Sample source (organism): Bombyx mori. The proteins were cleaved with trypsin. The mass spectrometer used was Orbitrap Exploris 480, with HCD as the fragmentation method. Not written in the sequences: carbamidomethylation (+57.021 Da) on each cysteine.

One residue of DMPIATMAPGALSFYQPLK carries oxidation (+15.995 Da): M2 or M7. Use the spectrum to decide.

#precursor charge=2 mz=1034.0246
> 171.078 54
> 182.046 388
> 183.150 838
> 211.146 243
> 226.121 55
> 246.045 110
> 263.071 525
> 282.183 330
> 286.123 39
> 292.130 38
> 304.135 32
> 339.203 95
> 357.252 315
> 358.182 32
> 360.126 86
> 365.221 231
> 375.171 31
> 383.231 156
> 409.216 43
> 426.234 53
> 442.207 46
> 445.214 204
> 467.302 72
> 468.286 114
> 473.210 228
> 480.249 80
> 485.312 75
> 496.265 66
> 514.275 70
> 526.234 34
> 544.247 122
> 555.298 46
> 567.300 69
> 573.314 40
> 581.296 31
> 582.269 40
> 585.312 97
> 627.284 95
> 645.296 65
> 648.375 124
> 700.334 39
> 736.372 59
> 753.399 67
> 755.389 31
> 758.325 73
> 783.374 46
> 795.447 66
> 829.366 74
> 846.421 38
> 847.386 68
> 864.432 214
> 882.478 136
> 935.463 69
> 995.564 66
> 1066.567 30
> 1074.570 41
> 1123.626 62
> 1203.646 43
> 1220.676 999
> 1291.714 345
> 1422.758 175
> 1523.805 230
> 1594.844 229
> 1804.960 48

The modification is located at M2, i.e. DM(+15.99)PIATMAPGALSFYQPLK. A modification at M2 accounts for b2 at 263.071, y14 at 1523.805 and y15 at 1594.844, whereas one at M7 does not.

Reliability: 99%
Fragment ions: int. PI-28 183.15, int. PI 211.15, int. QP 226.12, b2 263.07, int. PIA 282.18, int. ATM-18 286.12, int. YQ 292.13, int. ATM 304.14, int. QPL 339.20, y3 357.25, int. M(+15.99)PI 358.18, b3 360.13, int. ATMA 375.17, int. PIAT 383.23, a4 445.21, y4-18 467.30, y4-17 468.29, b4 473.21, b5-64 480.25, y4 485.31, int. PIATM 514.28, b5-18 526.23, b5 544.25, b6-64 581.30, int. PIATMA 585.31, b6-18 627.28, b6 645.30, y5 648.38, y14-18^2 753.40, b7-18 758.33, b8-64 783.37, y6 795.45, b8-18 829.37, y7 882.48, y8 995.56, y10 1123.63, y11-17 1203.65, y11 1220.68, y12 1291.71, y13 1422.76, y14 1523.81, y15 1594.84